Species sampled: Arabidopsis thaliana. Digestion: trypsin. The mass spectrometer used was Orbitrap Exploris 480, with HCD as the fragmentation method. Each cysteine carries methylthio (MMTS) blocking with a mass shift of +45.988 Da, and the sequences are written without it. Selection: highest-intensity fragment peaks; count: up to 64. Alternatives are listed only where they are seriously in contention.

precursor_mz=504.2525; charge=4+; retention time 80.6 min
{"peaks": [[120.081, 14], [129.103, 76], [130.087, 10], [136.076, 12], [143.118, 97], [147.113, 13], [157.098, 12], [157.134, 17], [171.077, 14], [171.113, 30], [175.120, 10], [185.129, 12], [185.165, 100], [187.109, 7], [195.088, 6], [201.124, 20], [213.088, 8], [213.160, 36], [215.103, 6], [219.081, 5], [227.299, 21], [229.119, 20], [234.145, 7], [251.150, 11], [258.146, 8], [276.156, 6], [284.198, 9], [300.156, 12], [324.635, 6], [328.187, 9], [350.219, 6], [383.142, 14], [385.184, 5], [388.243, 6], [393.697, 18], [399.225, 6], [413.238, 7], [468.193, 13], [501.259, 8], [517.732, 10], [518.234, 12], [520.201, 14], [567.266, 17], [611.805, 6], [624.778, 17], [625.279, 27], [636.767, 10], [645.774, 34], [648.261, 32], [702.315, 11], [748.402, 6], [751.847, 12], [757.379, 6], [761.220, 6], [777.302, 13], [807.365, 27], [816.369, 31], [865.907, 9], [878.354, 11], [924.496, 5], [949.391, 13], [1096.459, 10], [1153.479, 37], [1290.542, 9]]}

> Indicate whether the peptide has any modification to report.
The answer is no.

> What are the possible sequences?
1. VLAVEVLHGFATEGAHCSK (0.99)

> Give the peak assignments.
y1+	147.113
y2+	234.145
y3+	383.142
y4+	520.201
y6+	648.261
y6++	324.635
y7+	777.302
y8+	878.354
y9+	949.391
y10+	1096.459
y11+	1153.479
y12+	1290.542
y12++	645.774
y13++	702.315
y14++	751.847
y15++	816.369
y16++	865.907
b2+	213.160
b3+	284.198
y1-H2O+	129.103
y1-NH3+	130.087
y12-H2O++	636.767
y15-H2O++	807.365
a2+	185.165
internal AV-CO	143.118
internal LA-CO	157.134
internal AV	171.113
internal LA	185.129
internal HG	195.088
internal VE-CO	201.124
internal VE	229.119
internal LH	251.150
internal AVE	300.156
internal VEV	328.187
internal VLH	350.219
internal AVEV	399.225
internal LAVE	413.238
immonium F	120.081

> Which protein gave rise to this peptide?
DnaJ homolog subfamily C GRV2 (GRV2, F4IVL6), residues 2479 to 2497; number of other genes with the same peptide: 4.

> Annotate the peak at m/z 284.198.
The annotation at m/z 284.198 is b3+, which stands for the first 3 residues (VLA), charge 1+.

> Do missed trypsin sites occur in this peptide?
No, none.